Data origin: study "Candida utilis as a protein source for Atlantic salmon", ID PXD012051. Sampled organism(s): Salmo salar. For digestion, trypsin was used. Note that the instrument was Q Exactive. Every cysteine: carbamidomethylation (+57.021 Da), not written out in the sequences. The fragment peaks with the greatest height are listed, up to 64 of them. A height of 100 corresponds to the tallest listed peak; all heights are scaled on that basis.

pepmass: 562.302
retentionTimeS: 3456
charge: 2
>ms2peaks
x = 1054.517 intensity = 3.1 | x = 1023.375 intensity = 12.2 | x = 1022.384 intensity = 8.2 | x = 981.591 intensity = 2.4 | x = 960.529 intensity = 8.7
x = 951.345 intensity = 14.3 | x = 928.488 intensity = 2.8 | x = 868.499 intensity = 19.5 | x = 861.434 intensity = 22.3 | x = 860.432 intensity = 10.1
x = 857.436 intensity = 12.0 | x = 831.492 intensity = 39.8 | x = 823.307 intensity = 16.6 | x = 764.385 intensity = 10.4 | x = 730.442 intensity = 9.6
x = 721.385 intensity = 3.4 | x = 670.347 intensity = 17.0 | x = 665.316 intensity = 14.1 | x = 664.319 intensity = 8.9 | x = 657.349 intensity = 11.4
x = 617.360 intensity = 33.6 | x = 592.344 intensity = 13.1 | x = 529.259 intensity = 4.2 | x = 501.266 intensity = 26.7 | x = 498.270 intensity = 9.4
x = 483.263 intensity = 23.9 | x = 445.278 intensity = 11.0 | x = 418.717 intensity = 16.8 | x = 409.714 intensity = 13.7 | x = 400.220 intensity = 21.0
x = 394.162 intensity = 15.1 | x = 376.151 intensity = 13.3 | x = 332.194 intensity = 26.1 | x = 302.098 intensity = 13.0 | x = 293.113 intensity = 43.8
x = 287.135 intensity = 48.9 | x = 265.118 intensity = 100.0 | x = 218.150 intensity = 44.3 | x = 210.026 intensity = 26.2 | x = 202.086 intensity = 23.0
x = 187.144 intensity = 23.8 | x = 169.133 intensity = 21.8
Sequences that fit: {"YETISQAIKA": "confident"}
Intensity explained: 46% | Source protein: Apolipoprotein A-I (APOA1, B5XBH3) | Residues: 253-262 | Peptide ends: one end was not made by the enzyme | Residues whose order the peaks leave open: S5-I8, K9-A10
Ion assignments: 218.150 is y2 | 265.118 is a2 | 287.135 is internal-SQA | 293.113 is b2 | 376.151 is b3-H2O | 394.162 is b3 | 400.220 is internal-ISQA | 617.360 is y6 | 730.442 is y7 | 831.492 is y8 | 960.529 is y9